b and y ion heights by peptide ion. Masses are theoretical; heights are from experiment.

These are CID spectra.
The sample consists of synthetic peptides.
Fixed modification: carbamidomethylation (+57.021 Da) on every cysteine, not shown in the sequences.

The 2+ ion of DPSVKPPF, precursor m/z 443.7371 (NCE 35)
166.086	112	y1
213.087	333	b2
263.139	78	y2
264.145	29	b5 2+
294.181	18	y5 2+
300.119	165	b3
312.671	18	b6 2+
337.697	173	y6 2+
360.192	360	y3
361.198	266	b7 2+
386.224	416	y7 2+
399.187	124	b4
488.287	999	y4
527.282	151	b5
587.355	283	y5
624.335	53	b6
674.387	575	y6
721.388	37	b7
771.440	8	y7

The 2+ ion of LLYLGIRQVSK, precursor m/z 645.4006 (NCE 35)
227.175	115	b2
234.145	101	y2
309.190	3	y5 2+
333.213	24	y3
390.239	284	b3
394.243	27	y7 2+
415.268	9	b7 2+
450.785	120	y8 2+
461.272	41	y4
479.298	35	b8 2+
503.323	39	b4
528.832	22	b9 2+
532.317	999	y9 2+
560.344	74	b5
572.348	45	b10 2+
588.859	116	y10 2+
617.373	253	y5
673.428	22	b6
730.457	92	y6
787.478	694	y7
829.529	90	b7
900.562	315	y8
957.588	81	b8
1056.656	373	b9
1063.626	280	y9
1143.688	179	b10
1176.710	3	y10

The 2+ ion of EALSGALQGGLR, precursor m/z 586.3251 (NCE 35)
175.119	67	y1
201.087	143	b2
288.203	72	y2
314.171	118	b3
345.224	197	y3
386.227	53	y8 2+
401.203	107	b4
402.246	999	y4
429.743	296	y9 2+
458.225	86	b5
486.285	630	y10 2+
521.804	61	y11 2+
529.262	213	b6
530.305	908	y5
642.346	202	b7
643.389	920	y6
714.426	295	y7
770.404	255	b8
771.447	912	y8
827.426	95	b9
858.479	808	y9
884.447	55	b10
971.563	121	y10
997.531	101	b11
1042.600	6	y11

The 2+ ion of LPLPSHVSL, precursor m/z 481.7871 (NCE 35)
211.144	278	b2
219.134	198	y2
228.134	2	y4 2+
318.202	39	y3
320.177	22	y6 2+
323.190	44	b6 2+
324.228	245	b3
372.724	124	b7 2+
376.719	233	y7 2+
416.240	636	b8 2+
421.281	56	b4
425.245	999	y8 2+
455.261	24	y4
508.313	36	b5
542.293	30	y5
639.346	705	y6
645.372	171	b6
744.440	365	b7
752.430	311	y7
831.472	66	b8
849.483	86	y8

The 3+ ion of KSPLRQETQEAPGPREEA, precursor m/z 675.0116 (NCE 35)
213.639	1	b4 2+
216.134	12	b2
219.098	1	y2
291.690	1	b5 2+
301.151	1	y5 2+
313.187	2	b3
348.140	1	y3
355.719	3	b6 2+
378.188	114	y7 2+
413.706	14	y8 2+
420.240	13	b7 2+
426.271	2	b4
470.764	11	b8 2+
478.228	5	y9 2+
504.241	6	y4
534.793	27	b9 2+
542.257	5	y10 2+
582.372	14	b5
592.781	3	y11 2+
599.315	74	b10 2+
601.294	36	y5
634.833	528	b11 2+
657.302	7	y12 2+
658.315	50	y6
683.360	6	b12 2+
710.431	5	b6
711.870	17	b13 2+
721.331	3	y13 2+
755.368	629	y7
760.397	1	b14 2+
799.382	18	y14 2+
826.405	102	y8
838.447	13	b15 2+
839.473	19	b7
855.924	10	y15 2+
902.969	15	b16 2+
904.450	999	y16 2+
940.521	67	b8
947.966	703	y17 2+
955.448	47	y9
967.490	8	b17 2+
1068.580	4	b9
1083.506	6	y10
1184.554	10	y11
1197.622	9	b10
1268.659	30	b11
1313.597	1	y12
1441.655	1	y13
1519.786	1	b14